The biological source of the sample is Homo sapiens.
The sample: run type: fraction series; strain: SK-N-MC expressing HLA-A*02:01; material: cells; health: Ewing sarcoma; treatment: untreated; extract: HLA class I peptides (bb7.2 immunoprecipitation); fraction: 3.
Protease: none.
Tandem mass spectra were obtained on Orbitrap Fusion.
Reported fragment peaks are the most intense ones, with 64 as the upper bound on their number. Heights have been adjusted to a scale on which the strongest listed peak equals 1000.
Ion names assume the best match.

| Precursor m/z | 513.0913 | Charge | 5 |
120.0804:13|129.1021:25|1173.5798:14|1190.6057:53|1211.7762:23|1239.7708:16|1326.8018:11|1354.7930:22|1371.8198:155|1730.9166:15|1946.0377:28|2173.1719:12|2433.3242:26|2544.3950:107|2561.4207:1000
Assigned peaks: 1371.82 y11, 1730.92 y14, 1946.04 y16, 2173.17 y18, 2433.32 y20, 1190.61 b10, 1354.79 y11-NH3, 1173.58 b10-NH3, 2561.42 p, 120.08 Imm-F
Proposed sequence: KLFNLSKEDDVRQYVVRKPLN, probability 90%
Mods: none; Elemental formula: C115H189N33O33; Mass error: +2.9 ppm; Matched intensity: 88%; Cleavages seen: 5 of 20; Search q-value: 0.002; Source protein: Small ribosomal subunit protein eS6 (RPS6, P62753); Location: 143-163